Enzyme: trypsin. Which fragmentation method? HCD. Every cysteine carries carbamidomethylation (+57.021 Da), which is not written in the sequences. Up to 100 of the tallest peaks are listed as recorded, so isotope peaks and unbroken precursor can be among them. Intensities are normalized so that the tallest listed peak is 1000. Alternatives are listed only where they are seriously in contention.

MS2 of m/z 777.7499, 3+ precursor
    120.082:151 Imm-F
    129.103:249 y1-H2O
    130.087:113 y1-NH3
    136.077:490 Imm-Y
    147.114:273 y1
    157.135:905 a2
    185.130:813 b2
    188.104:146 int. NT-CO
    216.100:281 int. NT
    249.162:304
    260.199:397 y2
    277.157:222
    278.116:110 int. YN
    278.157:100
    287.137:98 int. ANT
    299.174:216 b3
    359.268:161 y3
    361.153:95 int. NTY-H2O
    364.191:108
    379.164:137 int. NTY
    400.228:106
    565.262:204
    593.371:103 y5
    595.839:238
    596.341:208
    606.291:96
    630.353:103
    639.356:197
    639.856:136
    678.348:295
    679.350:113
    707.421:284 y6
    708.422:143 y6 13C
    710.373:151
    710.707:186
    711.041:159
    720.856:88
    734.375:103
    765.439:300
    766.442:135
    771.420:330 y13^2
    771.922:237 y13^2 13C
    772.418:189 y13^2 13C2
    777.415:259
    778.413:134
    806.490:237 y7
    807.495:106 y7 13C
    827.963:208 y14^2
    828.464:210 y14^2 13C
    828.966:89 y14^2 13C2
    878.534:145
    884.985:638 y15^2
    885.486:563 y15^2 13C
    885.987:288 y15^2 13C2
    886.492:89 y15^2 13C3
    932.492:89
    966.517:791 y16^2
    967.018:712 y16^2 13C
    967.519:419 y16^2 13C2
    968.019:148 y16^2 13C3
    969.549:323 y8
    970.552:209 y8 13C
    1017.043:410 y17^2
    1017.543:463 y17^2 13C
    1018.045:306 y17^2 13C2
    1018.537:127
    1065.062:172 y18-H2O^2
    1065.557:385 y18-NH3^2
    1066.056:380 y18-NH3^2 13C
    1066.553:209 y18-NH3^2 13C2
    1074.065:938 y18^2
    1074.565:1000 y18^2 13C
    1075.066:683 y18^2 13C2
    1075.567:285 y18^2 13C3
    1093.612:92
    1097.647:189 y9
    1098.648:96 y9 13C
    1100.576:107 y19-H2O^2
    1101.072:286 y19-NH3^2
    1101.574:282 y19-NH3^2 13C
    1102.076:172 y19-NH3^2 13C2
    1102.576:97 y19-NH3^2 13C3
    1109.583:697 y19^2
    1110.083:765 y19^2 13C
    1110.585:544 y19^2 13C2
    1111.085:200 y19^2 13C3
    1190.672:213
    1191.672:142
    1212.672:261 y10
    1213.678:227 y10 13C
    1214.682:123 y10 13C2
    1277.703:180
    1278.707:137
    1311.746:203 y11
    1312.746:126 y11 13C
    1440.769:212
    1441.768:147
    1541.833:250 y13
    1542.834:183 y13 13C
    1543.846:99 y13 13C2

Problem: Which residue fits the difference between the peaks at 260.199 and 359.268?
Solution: The step is 99.069; valine (V) has residue mass 99.068 and matches it.

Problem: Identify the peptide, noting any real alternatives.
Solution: IANTYNLTEVDKYVNSFVLK (0.99)

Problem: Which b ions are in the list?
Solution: b2 and b3.

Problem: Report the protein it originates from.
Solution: Kelch-like protein 13 (KLHL13, Q9P2N7), residues 202 to 221.